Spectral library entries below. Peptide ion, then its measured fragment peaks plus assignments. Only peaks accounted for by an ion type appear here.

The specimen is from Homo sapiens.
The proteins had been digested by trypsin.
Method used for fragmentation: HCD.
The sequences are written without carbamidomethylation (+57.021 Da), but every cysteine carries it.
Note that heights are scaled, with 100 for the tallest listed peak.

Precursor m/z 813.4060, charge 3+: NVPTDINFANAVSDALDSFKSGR
120.0815 9 F immonium
171.1137 13 int. AV
186.0896 6 int. AN
186.1246 100 a2
199.1087 12 int. PT
214.1195 20 b2
232.1415 5 y2
257.1253 4 int. ANA
262.1200 5 int. NF
296.1253 12 int. PTD-H2O
314.1359 45 int. PTD
319.1735 19 y3
333.1566 7 int. NFA
341.1894 5 y6^2
343.1629 5 int. DIN
427.2213 16 int. PTDI
447.2678 11 y4
490.7639 6 y9^2
541.2652 15 int. PTDIN
591.7939 10 y11^2
594.3400 7 y5
641.3290 8 y12^2
676.8465 5 y13^2
681.3710 35 y6
688.3323 12 int. PTDINF
733.8675 11 y14^2
742.3677 44 y21^3
769.3863 23 y15^2
796.3994 28 y7
842.9216 14 y16^2
899.9440 24 y17^2
909.4825 18 y8
956.4872 10 y18^2
980.5203 24 y9
1014.0007 16 y19^2
1064.5266 10 y20^2
1095.5493 16 y10
1104.5431 7 y21-NH3^2
1113.0514 46 y21^2
1182.5804 56 y11
1281.6488 21 y12
1352.6857 13 y13
1466.7310 14 y14
1537.7666 12 y15
Estimated confidence: secure, 99%

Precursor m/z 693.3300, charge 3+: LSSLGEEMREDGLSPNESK
129.1026 36 y1-H2O
130.0866 16 y1-NH3
147.1128 23 y1
173.1287 100 a2
183.1135 41 b2-H2O
201.1236 52 b2
212.1028 19 int. PN
216.1350 16 y2-H2O
234.1448 58 y2
270.1452 86 b3-H2O
341.1446 25 int. PNE
345.1775 22 y3-H2O
363.1869 12 y3
428.1764 18 int. SPNE
460.2043 7 y4-NH3
477.2289 15 y4
556.2715 12 y5-H2O
557.2604 19 y5-NH3
574.2834 95 y5
616.2951 6 y11^2
661.3176 62 y6
681.8168 37 y12^2
746.3395 17 y13^2
746.8437 22 y13^2 isotope
810.8693 15 y14^2
830.3663 7 y15-H2O^2
831.4230 36 y8
839.3736 88 y15^2
895.9265 23 y16^2
930.9243 17 y17-NH3^2
939.4366 54 y17^2
973.9437 7 y18-H2O^2
982.9501 38 y18^2
983.4530 66 y18^2 isotope
1286.5623 7 b12-H2O
1287.5709 13 b12-NH3
1304.5857 20 b12
Estimated confidence: secure, 99%

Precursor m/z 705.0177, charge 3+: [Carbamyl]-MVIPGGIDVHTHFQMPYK
104.0533 8 M immonium
120.0812 7 F immonium
136.0760 1 Y immonium
147.0587 9 a1
147.1130 4 y1
155.0816 2 int. PG
175.0537 73 b1
185.1651 5 int. VI-CO
212.1030 2 int. PGG
213.1597 4 int. VI
246.1275 5 a2
274.1219 75 b2
387.2069 8 b3
407.2289 15 y3
440.2150 6 int. PGGID
538.2712 5 y4
576.2844 15 y15^3
613.9812 2 y16^3
644.3172 4 y10^2
666.3279 2 y5
786.8857 2 y13^2
815.3982 8 y14^2
854.9169 10 y15-H2O^2
863.9220 100 y15^2
920.4667 6 y16^2
1051.5046 4 y8
1188.5627 5 y9
1287.6201 2 y10
1288.6316 2 y10 isotope
Estimated confidence: secure, 99%